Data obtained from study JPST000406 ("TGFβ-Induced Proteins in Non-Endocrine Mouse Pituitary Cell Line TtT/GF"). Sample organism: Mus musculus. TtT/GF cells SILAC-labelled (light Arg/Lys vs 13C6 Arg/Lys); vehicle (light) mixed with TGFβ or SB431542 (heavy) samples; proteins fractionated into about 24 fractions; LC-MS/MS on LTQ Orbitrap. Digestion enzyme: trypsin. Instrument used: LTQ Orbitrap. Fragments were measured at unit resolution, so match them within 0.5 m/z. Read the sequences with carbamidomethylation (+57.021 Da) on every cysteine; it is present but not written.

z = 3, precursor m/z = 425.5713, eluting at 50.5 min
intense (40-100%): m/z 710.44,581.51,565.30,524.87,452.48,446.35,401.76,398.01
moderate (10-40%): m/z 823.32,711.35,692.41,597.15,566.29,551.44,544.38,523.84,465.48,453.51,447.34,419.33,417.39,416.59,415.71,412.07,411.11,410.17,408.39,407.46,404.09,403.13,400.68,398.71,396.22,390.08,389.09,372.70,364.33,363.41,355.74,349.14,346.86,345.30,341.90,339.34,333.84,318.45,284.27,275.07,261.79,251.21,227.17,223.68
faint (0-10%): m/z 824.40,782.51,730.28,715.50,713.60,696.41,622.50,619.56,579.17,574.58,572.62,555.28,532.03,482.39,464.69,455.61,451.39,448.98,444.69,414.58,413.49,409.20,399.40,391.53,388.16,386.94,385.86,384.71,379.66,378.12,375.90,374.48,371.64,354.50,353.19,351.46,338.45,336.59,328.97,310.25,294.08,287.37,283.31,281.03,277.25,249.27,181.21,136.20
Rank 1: LIHEGCLLWK[Label:13C(6)], very strong
Modified residues: a heavy SILAC label on K10
Chemical formula: C53[13C]6H93N15O14S
Precursor error: -2.2 ppm
Intensity explained: 31%
Cleavages seen: 8 of 9
Residues the ladder does not order: W9-K10
Annotation:
y3+ 452.48
y9++ 581.51
y8++ 524.87
y4+ 565.30
b6+ 710.44
y2+ 339.34
b3+ 364.33
b6++ 355.74
y3+ M+1 453.51
b6+ M+1 711.35
b2+ 227.17
y4+ M+1 566.29
y5++ 363.41
b6-H2O+ 692.41
y6+ 782.51
y4++ 283.31
y1-NH3+ 136.20